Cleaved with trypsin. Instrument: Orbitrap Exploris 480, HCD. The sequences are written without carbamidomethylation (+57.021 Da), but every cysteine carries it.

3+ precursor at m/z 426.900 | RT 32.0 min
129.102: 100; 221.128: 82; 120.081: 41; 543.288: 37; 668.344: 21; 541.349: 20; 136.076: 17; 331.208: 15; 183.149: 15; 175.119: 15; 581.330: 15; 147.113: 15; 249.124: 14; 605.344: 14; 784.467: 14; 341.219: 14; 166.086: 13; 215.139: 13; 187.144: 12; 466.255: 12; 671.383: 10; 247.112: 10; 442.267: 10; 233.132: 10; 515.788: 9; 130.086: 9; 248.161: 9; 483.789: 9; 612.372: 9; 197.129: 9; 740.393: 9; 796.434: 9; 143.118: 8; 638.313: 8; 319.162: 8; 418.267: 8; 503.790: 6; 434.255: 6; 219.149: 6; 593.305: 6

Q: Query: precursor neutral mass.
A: In daltons, 1277.678, from (m/z − 1.00728) × 3.

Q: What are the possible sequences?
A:
  TFVM(+15.99)IKPDGVR, 0.99

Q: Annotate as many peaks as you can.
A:
- imm(F), 120.081
- y1, 175.119
- a2, 221.128
- b2, 249.124
- y3, 331.208
- y8-CH4SO(2+), 434.255
- y8(2+), 466.255
- y9-CH4SO(2+), 483.789
- y9(2+), 515.788
- y5, 543.288
- y6, 671.383
- y7, 784.467